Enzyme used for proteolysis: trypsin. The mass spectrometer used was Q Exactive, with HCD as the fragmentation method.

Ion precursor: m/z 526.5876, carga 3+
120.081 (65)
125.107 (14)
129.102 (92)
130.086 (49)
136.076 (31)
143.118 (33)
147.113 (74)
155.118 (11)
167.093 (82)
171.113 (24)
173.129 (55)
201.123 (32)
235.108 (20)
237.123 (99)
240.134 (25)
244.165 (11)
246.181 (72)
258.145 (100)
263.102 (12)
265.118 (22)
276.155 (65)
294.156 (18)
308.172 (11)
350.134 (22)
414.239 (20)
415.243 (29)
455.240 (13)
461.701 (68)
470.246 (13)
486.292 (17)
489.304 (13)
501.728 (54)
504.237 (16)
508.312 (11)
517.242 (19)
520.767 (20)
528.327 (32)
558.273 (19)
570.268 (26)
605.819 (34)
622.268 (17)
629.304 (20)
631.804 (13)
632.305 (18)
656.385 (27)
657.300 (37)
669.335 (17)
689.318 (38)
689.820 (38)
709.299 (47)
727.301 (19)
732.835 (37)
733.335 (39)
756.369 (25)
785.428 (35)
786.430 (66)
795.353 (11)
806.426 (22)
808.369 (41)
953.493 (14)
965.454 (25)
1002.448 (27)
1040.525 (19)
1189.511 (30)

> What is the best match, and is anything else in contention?
* LSDFLH(cam)VSSGSDEK 90%

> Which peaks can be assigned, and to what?
120.081 = imm. F; 129.102 = y1-H2O; 130.086 = y1-NH3; 147.113 = y1; 173.129 = a2; 201.123 = b2; 258.145 = y2-H2O; 276.155 = y2; 350.134 = int SDF; 455.240 = int FLH(cam); 501.728 = y9++; 558.273 = y10++; 570.268 = int DFLH(cam); 622.268 = y6; 631.804 = y11++; 632.305 = y11++ isotope; 689.318 = y12++; 689.820 = y12++ isotope; 709.299 = y7; 732.835 = y13++; 733.335 = y13++ isotope; 808.369 = y8; 1002.448 = y9

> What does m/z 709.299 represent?
Ion y7 is the peak at m/z 709.299: the last 7 residues (SSGSDEK), charge 1+.

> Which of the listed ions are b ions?
b2.

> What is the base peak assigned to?
Ion: y2-H2O. m/z: 258.145. Corresponds to the last 2 residues (EK), charge 1+ after loss of water.